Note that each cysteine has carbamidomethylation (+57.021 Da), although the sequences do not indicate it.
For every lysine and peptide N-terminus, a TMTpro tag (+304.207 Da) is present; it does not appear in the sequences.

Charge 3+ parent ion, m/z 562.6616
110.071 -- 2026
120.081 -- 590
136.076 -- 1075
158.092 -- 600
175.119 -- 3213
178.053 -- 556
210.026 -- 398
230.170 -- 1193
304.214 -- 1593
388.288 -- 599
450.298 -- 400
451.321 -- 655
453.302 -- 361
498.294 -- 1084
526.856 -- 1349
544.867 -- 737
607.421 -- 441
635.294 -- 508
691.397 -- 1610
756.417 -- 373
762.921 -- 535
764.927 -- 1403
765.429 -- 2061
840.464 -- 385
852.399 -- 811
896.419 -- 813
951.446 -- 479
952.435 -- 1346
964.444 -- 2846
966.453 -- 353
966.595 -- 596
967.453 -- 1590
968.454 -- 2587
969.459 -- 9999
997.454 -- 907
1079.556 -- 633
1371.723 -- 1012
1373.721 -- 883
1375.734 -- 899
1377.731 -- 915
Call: GTIDVSSDKR
Estimated confidence: probable
Modifications: only the fixed ones
Chemical formula: C59[13C]14H126N16[15N]4O24
Calculated monoisotopic mass: 1684.9605 Da
Mass error: +1.5 ppm
Share of listed intensity explained: 18%
Bonds covered: 3 of 9
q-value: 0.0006
From protein: Leucine-rich repeat-containing protein 41 (Lrrc41, Q8K1C9)
Position in protein: 139-148
Protein's organism: Mus musculus
Neutral mass: 1684.963 Da
Order not fixed by the main ion series: G1-D4, V5-D8
Annotated peaks: y1 at 175.119, y2 at 607.421, y2 2+ at 304.214, y6 2+ at 498.294, b4 at 691.397, b8 at 1079.556, y1-NH3 at 158.092

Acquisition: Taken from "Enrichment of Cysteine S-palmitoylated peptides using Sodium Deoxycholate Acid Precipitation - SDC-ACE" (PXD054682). The study covers Acyrthosiphon pisum and Mus musculus. Experimental condition: material: tissue membrane protein fraction (pooled TMT mix of six tissues); tmt channels: kidney, heart, brain, liver, brown adipose tissue, white adipose tissue (2 replicates each), tissue mixture; extract: SDC-ACE enriched de-palmitoylated peptides; method: TMTpro labelling, high pH RP fractionation, Orbitrap Exploris 480, HCD; fraction: high pH fraction 04. Digest: trypsin. Fragmentation method: HCD.